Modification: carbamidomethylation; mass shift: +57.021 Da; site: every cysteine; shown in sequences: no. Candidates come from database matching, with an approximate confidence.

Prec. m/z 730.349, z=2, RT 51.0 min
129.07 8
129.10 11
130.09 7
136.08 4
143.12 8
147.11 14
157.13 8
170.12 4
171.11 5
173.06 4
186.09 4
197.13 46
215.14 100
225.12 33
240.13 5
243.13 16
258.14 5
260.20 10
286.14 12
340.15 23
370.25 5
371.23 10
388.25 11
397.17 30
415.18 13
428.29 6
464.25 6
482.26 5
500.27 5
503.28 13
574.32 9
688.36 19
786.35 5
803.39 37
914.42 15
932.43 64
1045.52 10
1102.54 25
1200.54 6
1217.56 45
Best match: EIDGLEDNADQLK (99%)
Modifications: none | Formula: C60H98N16O26 | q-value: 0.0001
Assignments: y1-H2O 129.10, y1-NH3 130.09, internal GL-CO 143.12, y1 147.11, internal GL 171.11, internal DG 173.06, internal NA 186.09, a2 215.14, b2-H2O 225.12, b2 243.13, y2 260.20, internal IDG 286.14, b3-H2O 340.15, y3-H2O 370.25, y3-NH3 371.23, y3 388.25, b4-H2O 397.17, b4 415.18, y4 503.28, y5 574.32, y6 688.36, y7 803.39, y8-H2O 914.42, y8 932.43, y9 1045.52, y10 1102.54, y11-NH3 1200.54, y11 1217.56

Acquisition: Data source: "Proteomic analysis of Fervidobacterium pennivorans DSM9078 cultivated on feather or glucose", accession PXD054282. This one is from Fervidobacterium pennivorans DSM 9078. Sample conditions: strain: DSM 9078; genome: CP003260. The protease here was trypsin. Mass spectrometer: Orbitrap Exploris 480.